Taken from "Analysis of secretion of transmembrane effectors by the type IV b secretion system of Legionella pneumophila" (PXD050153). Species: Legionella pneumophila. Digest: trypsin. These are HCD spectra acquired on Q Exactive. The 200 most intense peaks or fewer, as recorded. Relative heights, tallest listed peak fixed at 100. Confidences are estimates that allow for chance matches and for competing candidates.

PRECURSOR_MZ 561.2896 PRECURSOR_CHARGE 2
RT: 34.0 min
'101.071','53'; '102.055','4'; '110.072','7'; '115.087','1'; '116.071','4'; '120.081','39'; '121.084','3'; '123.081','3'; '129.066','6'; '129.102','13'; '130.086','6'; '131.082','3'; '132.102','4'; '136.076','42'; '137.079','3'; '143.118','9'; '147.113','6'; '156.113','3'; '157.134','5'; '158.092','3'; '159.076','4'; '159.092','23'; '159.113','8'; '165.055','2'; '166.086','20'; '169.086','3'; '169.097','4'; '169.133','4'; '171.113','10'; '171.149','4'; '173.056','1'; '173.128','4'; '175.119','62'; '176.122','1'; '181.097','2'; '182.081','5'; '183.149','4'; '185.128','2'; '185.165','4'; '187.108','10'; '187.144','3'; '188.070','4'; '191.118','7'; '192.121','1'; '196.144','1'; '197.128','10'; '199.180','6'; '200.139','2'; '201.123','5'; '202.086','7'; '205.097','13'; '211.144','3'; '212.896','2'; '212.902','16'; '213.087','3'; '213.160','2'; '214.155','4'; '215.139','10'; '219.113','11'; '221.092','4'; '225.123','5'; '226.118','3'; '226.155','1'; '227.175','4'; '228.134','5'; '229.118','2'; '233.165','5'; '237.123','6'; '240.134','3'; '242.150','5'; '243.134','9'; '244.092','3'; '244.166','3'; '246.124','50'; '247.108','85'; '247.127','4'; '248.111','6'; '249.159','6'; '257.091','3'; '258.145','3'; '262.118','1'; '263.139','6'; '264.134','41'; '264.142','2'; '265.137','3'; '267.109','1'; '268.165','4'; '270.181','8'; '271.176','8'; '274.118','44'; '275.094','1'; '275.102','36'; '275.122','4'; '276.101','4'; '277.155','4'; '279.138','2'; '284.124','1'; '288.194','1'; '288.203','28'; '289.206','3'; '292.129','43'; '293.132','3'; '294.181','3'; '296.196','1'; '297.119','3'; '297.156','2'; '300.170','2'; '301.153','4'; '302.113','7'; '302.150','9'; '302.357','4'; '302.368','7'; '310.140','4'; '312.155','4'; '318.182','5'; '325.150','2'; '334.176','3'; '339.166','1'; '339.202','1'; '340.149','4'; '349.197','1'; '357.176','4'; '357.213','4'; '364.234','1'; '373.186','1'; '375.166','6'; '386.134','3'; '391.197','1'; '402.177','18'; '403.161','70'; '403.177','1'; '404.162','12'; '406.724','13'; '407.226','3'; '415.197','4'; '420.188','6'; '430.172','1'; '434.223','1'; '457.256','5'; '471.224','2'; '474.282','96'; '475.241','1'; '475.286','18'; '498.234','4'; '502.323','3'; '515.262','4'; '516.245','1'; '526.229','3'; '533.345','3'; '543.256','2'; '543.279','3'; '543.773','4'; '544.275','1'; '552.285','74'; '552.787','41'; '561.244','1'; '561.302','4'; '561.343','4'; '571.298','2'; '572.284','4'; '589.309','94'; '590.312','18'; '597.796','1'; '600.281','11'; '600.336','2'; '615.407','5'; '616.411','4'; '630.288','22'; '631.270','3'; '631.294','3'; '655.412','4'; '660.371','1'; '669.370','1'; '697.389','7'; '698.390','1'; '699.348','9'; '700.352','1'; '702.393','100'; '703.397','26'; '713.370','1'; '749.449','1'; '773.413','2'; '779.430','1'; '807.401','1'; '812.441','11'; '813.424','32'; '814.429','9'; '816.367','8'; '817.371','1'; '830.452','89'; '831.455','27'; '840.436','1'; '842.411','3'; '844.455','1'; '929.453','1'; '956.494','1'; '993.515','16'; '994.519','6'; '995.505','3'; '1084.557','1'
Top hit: QYQLDWIR
Match probability: 60%
Could also be: QYQLDWLR, 35%
These differ only by I and L, which have the same mass.
Precursor neutral mass: 1120.565 Da
Peak identities for the first candidate:
mz,ion
101.071,a1
136.076,imm Y
137.079,imm Y 13C
158.092,y1-NH3
159.092,imm W
175.119,y1
176.122,y1 13C
201.123,int LD-CO
214.155,int QL-CO
229.118,int LD
242.150,int QL
264.134,a2
265.137,a2 13C
271.176,y2-NH3
274.118,b2-H2O
275.102,b2-NH3
275.122,b2-H2O 13C
288.203,y2
289.206,y2 13C
292.129,b2
293.132,b2 13C
300.170,int WI
302.113,int DW
357.176,int QLD
402.177,b3-H2O
403.161,b3-NH3
403.177,b3-H2O 13C
404.162,b3-NH3 13C
406.724,y6-H2O^2
407.226,y6-H2O^2 13C
415.197,int LDW
420.188,b3
457.256,y3-NH3
474.282,y3
475.286,y3 13C
515.262,b4-H2O
516.245,b4-NH3
543.256,int QLDW
552.285,precursor-H2O^2
552.787,precursor-H2O^2 13C
571.298,y4-H2O
572.284,y4-NH3
589.309,y4
590.312,y4 13C
630.288,b5-H2O
631.270,b5-NH3
631.294,b5-H2O 13C
702.393,y5
703.397,y5 13C
812.441,y6-H2O
813.424,y6-NH3
814.429,y6-NH3 13C
816.367,b6-H2O
817.371,b6-H2O 13C
830.452,y6
831.455,y6 13C
929.453,b7-H2O
993.515,y7
994.519,y7 13C